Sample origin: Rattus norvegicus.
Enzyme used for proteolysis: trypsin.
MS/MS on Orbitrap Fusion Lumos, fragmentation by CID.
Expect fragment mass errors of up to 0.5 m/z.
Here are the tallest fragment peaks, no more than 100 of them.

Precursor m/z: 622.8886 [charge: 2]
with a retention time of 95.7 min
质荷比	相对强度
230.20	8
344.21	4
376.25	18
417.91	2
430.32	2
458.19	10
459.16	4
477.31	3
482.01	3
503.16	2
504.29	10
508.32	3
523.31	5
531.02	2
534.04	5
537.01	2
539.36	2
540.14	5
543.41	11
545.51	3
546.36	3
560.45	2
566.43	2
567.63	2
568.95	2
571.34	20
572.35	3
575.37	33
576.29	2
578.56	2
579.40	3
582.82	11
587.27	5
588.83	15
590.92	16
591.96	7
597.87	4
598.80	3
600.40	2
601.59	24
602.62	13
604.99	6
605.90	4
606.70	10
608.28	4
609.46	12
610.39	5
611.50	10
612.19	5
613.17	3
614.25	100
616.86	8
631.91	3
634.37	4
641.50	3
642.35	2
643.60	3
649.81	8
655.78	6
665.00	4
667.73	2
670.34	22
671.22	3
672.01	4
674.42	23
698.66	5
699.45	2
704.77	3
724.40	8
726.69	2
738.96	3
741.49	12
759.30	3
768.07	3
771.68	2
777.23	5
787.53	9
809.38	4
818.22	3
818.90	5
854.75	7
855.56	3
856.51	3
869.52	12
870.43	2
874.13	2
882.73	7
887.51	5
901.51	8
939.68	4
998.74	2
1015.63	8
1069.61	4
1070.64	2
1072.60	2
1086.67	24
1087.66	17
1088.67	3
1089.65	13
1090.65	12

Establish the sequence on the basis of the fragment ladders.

The precursor sits at m/z 622.8886 with charge 2+, so the neutral mass is 1243.763 Da.

y-ion ladder, read starting at the C-terminus, from H2O plus a proton (19.018):
y1 376.25: +357.23 = K(+229.16)
y2 504.29: +128.04 = Q
y3 575.37: +71.08 = A
y4 674.42: +99.05 = V
y5 787.53: +113.11 = L/I
y6 901.51: +113.98 = N
What is left from the last y ion to MH+: 343.26 = N with the terminal +229.16

b ladder, starting at 1.007 for a proton, read from the N-terminus:
b1 344.21: +343.20 = N with the terminal +229.16
b2 458.19: +113.98 = N
b3 571.34: +113.15 = L/I
b4 670.34: +99.00 = V
b5 741.49: +71.15 = A
b6 869.52: +128.03 = Q
Difference between MH+ less water and the last b ion: 357.24 = K(+229.16)

[+229.1629]-NNLVAQK[+229.1629], calculated mass 1243.765 Da, is the peptide that was matched. The mass differences alone cannot distinguish L from I.

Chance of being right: 0.99
Fragment annotation:
614.25 prec-H2O 2+
575.37 y3
674.42 y4
670.34 b4
571.34 b3
376.25 y1
741.49 b5
869.52 b6
543.41 a3
504.29 y2
458.19 b2
787.53 y5
724.40 b5-NH3
901.51 y6
344.21 b1
459.16 b2 13C
671.22 b4 13C
572.35 b3 13C
870.43 b6 13C
430.32 a2
576.29 y3 13C